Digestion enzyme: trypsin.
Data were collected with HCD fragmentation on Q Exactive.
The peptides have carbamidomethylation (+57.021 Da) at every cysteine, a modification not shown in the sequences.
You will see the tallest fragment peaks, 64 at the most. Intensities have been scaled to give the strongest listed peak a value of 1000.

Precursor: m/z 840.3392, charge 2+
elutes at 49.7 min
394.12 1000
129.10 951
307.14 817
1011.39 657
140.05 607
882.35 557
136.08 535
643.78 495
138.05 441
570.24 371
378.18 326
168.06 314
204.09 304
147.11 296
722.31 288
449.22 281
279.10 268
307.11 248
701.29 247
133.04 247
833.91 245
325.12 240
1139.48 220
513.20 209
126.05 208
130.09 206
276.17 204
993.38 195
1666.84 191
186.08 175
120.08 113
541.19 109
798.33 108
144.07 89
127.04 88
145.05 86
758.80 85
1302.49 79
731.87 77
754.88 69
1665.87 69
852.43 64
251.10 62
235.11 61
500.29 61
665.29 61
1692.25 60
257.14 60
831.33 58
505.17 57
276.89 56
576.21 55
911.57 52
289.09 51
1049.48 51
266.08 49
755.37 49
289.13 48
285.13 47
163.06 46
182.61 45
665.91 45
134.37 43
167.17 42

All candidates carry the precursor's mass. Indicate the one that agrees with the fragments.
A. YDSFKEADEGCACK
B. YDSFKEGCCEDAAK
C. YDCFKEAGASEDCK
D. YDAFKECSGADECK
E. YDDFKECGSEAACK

E, YDDFKECGSEAACK.

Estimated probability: 99%
Interpreted peaks:
mz,ion
120.08,Imm-F
129.10,y1-H2O
130.09,y1-NH3
133.04,Imm-C(cam)
136.08,Imm-Y
147.11,y1
251.10,a2
276.17,internal FK
279.10,b2
289.13,y2-H2O
307.14,y2
378.18,y3
394.12,b3
449.22,y4
513.20,a4
541.19,b4
570.24,y10(2+)
643.78,y11(2+)
665.29,y6
701.29,y12(2+)
722.31,y7
758.80,y13(2+)
798.33,b6
831.33,precursor-H2O(2+)
882.35,y8
993.38,y9-H2O
1011.39,y9
1139.48,y10
1302.49,b11